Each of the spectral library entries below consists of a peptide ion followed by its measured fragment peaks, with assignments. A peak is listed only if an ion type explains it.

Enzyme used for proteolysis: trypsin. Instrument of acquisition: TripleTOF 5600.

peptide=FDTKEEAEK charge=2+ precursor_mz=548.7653
84.081 (54) <imm K-NH3>
120.078 (161) <imm F>
130.084 (61) <y1-NH3+>
147.110 (114) <y1+>
235.105 (121) <a2+>
263.102 (128) <b2+>
276.164 (34) <y2+>
329.184 (35) <y3-H2O+>
347.199 (67) <y3+>
364.148 (32) <b3+>
402.167 (37) <b7-H2O++>
409.211 (33) <y7-NH3++>
417.719 (175) <y7++>
458.212 (64) <y4-H2O+>
459.178 (37) <int. EEAE>
476.247 (57) <y4+>
539.736 (74) <precursor-H2O++>
587.286 (40) <y5-H2O+>
605.286 (115) <y5+>
733.361 (57) <y6+>
803.357 (60) <b7-H2O+>
834.438 (37) <y7+>
931.446 (40) <y8-H2O+>
932.409 (38) <b8-H2O+>
949.435 (44) <y8+>
1096.516 (1000) <precursor+>
Estimated probability: 0.99

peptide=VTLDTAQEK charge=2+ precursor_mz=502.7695
72.081 (726) <imm V>
74.060 (36) <imm T>
86.096 (264) <imm L/I>
102.055 (28) <imm E>
129.100 (53) <y1-H2O+>
147.109 (44) <y1+>
173.125 (536) <a2+>
183.107 (106) <b2-H2O+>
200.099 (28) <int. AQ>
201.119 (547) <b2+>
217.081 (52) <int. DT>
229.116 (32) <y4-H2O++>
258.108 (41) <int. QE>
258.149 (74) <y2-H2O+>
276.150 (86) <y2+>
296.196 (134) <b3-H2O+>
301.154 (47) <int. TAQ>
330.163 (78) <int. TLD>
386.209 (63) <y3-H2O+>
387.192 (100) <y3-NH3+>
404.216 (78) <y3+>
429.232 (54) <b4+>
430.190 (27) <int. TAQE>
453.225 (48) <y8++>
475.254 (132) <y4+>
493.752 (45) <precursor-H2O++>
494.272 (27) <precursor-NH3++>
558.278 (38) <y5-H2O+>
576.301 (325) <y5+>
673.304 (30) <y6-H2O+>
674.308 (39) <y6-NH3+>
691.320 (1000) <y6+>
786.406 (48) <y7-H2O+>
804.410 (66) <y7+>
887.452 (62) <y8-H2O+>
905.465 (462) <y8+>
Estimated probability: 0.99

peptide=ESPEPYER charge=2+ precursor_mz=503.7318
70.065 (125) <imm P>
102.055 (12) <a1+>
129.112 (10) <imm R>
175.114 (17) <y1+>
189.084 (45) <a2+>
199.071 (29) <b2-H2O+>
199.102 (77) <int. PE-CO>
217.077 (21) <b2+>
227.098 (227) <int. PE>
233.130 (11) <int. PY-CO>
261.123 (13) <int. PY>
287.139 (10) <y2-NH3+>
296.119 (69) <b3-H2O+>
304.164 (23) <y2+>
425.161 (20) <b4-H2O+>
450.194 (12) <y3-NH3+>
467.217 (34) <y3+>
547.260 (23) <y4-NH3+>
564.273 (1000) <y4+>
675.305 (16) <y5-H2O+>
676.297 (13) <y5-NH3+>
693.318 (104) <y5+>
772.367 (49) <y6-H2O+>
790.379 (474) <y6+>
877.426 (19) <y7+>
Estimated probability: 0.99

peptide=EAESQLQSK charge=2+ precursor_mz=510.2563
84.044 (178) <imm E-H2O>
84.082 (178) <imm K-NH3>
86.096 (200) <imm L/I>
102.052 (289) <a1+>
147.111 (269) <y1+>
173.092 (289) <a2+>
183.083 (267) <b2-H2O+>
201.089 (244) <b2+>
216.137 (301) <y2-H2O+>
234.149 (467) <y2+>
312.121 (533) <b3-H2O+>
329.178 (156) <int. SQL>
344.202 (213) <y3-H2O+>
345.182 (378) <y3-NH3+>
362.195 (356) <y3+>
399.155 (362) <b4-H2O+>
475.293 (778) <y4+>
527.219 (311) <b5-H2O+>
586.323 (244) <y5-NH3+>
603.344 (384) <y5+>
640.281 (496) <b6-H2O+>
673.348 (311) <y6-NH3+>
690.367 (1000) <y6+>
801.388 (308) <y7-H2O+>
819.427 (311) <y7+>
890.451 (201) <y8+>
Estimated probability: 0.99

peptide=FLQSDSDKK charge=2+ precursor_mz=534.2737
84.044 (29) <imm Q-NH3>
86.096 (115) <imm L/I>
101.069 (98) <imm Q>
120.080 (282) <imm F>
129.099 (79) <y1-H2O+>
130.089 (24) <y1-NH3+>
233.160 (582) <a2+>
261.155 (176) <b2+>
275.210 (119) <y2+>
389.211 (52) <b3+>
390.236 (32) <y3+>
395.197 (32) <y7-H2O++>
404.210 (34) <y7++>
460.725 (20) <y8++>
477.278 (76) <y4+>
525.270 (35) <precursor-H2O++>
525.749 (20) <precursor-NH3++>
661.282 (33) <b6-NH3+>
661.326 (20) <y6-H2O+>
679.325 (171) <y6+>
789.372 (20) <y7-H2O+>
790.355 (186) <y7-NH3+>
807.372 (161) <y7+>
920.475 (28) <y8+>
921.409 (20) <b8+>
1067.526 (1000) <precursor+>
Estimated probability: 0.99